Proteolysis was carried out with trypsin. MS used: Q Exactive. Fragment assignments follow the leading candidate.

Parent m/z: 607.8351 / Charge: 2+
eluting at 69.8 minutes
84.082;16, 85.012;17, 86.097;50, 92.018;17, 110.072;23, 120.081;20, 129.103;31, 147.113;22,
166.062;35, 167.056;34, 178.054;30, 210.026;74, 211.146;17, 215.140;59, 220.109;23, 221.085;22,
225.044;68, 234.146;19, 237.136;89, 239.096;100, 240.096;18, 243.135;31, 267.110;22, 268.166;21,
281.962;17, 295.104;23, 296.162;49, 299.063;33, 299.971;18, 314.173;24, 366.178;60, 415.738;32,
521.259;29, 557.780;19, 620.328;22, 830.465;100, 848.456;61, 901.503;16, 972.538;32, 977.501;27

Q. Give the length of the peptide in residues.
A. It contains 12 residues.

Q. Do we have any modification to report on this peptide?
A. No, none.

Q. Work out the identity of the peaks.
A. y(1) at 147.113, y(2) at 234.146, y(5) at 521.259, y(6) at 620.328, y(8) at 830.465, y(8)(2+) at 415.738, y(9) at 901.503, y(10) at 972.538, b(2) at 243.135, b(3) at 314.173, y(1)-H2O at 129.103, b(3)-H2O at 296.162, a(2) at 215.140, Imm-K-NH3 at 84.082, Imm-L/I at 86.097

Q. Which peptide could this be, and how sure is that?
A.
1) ELAAPLVTADSK, high, 99%